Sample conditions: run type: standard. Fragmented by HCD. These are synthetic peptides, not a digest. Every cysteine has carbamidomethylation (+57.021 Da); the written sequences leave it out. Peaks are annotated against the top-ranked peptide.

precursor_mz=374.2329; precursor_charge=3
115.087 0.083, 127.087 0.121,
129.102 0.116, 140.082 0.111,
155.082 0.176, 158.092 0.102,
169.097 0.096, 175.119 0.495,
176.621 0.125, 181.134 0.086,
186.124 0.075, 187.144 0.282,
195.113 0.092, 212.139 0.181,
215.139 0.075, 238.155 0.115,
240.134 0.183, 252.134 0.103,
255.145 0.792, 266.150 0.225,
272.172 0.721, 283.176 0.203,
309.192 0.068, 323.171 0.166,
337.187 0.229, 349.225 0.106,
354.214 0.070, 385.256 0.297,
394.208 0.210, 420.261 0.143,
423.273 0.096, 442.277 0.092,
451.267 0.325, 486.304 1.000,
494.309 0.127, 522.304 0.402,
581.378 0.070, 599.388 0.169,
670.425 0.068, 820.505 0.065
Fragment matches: y4 = 486.304, y2-NH3 = 255.145, y2 = 272.172, y1 = 175.119, b6 = 522.304, b5 = 451.267, y3 = 385.256, int LT-CO = 187.144, int PPAA = 337.187, b3-NH3 = 266.150, b3 = 283.176, int PAA = 240.134, int GP = 155.082, y5 = 599.388, int GPPA = 323.171, a6 = 494.309, int GP-CO = 127.087, int GPP = 252.134, y1-NH3 = 158.092, a5 = 423.273, b2-NH3 = 169.097, int PP = 195.113, b2 = 186.124, int LT = 215.139, y5-H2O = 581.378, y6 = 670.425, b7-H2O(2+) = 309.192, y8-H2O = 820.505
First choice: KGPPAALTLPR
Estimated probability: 0.99
Chemical formula: C51H89N15O13
Share of listed intensity explained: 83%
Cleavages seen: 8 of 10